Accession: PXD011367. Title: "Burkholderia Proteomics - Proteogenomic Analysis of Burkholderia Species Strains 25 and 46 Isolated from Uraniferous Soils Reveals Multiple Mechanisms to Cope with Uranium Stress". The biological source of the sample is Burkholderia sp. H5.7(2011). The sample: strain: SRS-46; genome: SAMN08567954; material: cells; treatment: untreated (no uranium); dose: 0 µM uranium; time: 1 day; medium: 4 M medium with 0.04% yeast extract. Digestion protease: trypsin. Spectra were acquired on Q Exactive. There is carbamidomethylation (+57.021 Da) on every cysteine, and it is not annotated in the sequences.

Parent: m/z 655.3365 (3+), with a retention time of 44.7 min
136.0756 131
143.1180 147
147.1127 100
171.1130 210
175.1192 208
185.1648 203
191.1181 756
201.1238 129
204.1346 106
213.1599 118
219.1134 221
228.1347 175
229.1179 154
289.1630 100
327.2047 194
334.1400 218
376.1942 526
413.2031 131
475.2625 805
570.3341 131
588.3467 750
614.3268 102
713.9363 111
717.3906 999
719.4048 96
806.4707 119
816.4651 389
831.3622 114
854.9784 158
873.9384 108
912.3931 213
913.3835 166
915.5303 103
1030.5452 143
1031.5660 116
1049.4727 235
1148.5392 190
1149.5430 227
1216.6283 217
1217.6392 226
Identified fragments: 175.1192 is y1, 185.1648 is IV-CO internal, 191.1181 is a2, 201.1238 is VE-CO internal, 213.1599 is IV internal, 219.1134 is b2, 229.1179 is VE internal, 289.1630 is y2, 334.1400 is b3, 376.1942 is y3, 475.2625 is y4, 570.3341 is y5-H2O, 588.3467 is y5, 717.3906 is y6, 816.4651 is y7, 915.5303 is y8, 1030.5452 is y9, 1049.4727 is b9, 1148.5392 is b10, 1149.5430 is b10 13C, 1216.6283 is y10, 1217.6392 is y10 13C
Shortlist:
* AFDANTKWDVVEIVSNR, almost certain, 99%
Modified residues: none
Molecular formula: C87H134N24O28
Calculated mass: 1962.9799 Da
Neutral mass: 1962.988 Da